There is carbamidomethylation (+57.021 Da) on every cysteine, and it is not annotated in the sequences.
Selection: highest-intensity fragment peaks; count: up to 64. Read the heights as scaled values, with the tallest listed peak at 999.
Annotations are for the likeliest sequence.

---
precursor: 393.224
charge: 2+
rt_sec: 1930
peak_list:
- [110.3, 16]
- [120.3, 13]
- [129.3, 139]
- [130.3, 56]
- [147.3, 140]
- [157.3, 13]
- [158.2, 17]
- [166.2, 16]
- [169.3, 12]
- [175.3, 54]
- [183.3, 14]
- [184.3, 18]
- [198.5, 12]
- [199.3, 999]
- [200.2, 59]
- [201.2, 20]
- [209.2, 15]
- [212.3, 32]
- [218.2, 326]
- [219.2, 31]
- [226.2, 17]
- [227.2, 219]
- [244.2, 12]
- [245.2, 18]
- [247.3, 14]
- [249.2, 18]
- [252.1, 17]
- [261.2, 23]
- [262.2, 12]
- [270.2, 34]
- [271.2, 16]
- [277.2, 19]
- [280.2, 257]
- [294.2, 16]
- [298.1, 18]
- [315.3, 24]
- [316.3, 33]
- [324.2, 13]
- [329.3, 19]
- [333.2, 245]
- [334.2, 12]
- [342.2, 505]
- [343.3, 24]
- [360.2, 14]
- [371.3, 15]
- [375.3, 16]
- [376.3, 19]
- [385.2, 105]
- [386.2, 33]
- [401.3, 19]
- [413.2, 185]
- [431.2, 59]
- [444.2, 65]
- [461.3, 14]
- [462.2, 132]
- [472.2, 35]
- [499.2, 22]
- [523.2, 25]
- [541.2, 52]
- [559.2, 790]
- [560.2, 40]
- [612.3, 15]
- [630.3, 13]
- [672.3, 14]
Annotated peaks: 147.3 is y(1) +K; 218.2 is y(2) +A; 333.2 is y(3) +D; 462.2 is y(4) +E; 559.2 is y(5) +P; 280.2 is y(5)(2+); 227.2 is b(2) +LI; 129.3 is y(1)-18; 315.3 is y(3)-18; 316.3 is y(3)-17; 444.2 is y(4)-18; 541.2 is y(5)-18; 199.3 is a(2); 385.2 is precursor-17(2+); 560.2 is y(5) M+1
Best hit: LIPEDAK
Probability correct: 99%
Alternatives: n/a
Modified residues: none
Monoisotopic mass: 784.4331 Da
Intensity explained: 68%
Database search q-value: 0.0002
Protein: Putative tail sheath protein (SPN3US_0256, G5DEZ9)
Position in protein: 97-103
Residues the ladder does not order: none

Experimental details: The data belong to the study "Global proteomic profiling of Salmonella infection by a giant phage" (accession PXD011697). Species: Salmonella phage SPN3US. Experimental condition: material: cells; medium: M9CA medium with glucose. The enzyme used for digestion was trypsin. Instrument for these spectra: Orbitrap Fusion Lumos. Expect fragment mass errors of up to 0.5 m/z.